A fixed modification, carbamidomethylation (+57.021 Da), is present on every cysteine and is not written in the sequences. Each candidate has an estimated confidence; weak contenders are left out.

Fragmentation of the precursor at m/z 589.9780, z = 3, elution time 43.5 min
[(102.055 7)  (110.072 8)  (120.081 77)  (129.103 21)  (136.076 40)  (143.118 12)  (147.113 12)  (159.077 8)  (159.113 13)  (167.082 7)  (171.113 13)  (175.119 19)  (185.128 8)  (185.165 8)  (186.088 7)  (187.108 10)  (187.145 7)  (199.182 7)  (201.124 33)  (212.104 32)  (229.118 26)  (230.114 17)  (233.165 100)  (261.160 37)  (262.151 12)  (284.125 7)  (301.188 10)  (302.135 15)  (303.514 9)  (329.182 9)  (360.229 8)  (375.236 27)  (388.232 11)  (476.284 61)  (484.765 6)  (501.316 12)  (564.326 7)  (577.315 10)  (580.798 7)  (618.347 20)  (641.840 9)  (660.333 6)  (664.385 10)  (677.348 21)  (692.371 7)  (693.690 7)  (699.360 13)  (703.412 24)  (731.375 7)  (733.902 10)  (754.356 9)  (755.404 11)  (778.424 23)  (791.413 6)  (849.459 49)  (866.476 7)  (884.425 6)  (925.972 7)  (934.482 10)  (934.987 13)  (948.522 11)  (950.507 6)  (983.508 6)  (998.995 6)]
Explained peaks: 102.06 immonium E | 110.07 immonium H | 129.10 y1-H2O | 147.11 y1 | 159.11 a2 | 187.11 b2 | 284.13 b3-H2O | 302.14 b3 | 577.32 y11(2+) | 618.35 y6 | 641.84 y12(2+) | 677.35 y13(2+) | 733.90 y14(2+) | 755.40 y7 | 791.41 y15(2+) | 983.51 y9
Leading candidate: VSDIAEGLEVHPSSVTK
Match probability: 99%
Calculated monoisotopic mass: 1766.9050 Da | Explained intensity: 18% | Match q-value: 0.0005 | Precursor neutral mass: 1766.912 Da | Order taken from the database: V1-S2, G7-L8, E9-V10, P12-T16

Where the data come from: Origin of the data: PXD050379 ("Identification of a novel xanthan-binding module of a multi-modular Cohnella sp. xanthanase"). Sampled organism(s): Cohnella sp. Proteins were digested with trypsin. Instrument: Q Exactive HF (fragmentation by HCD).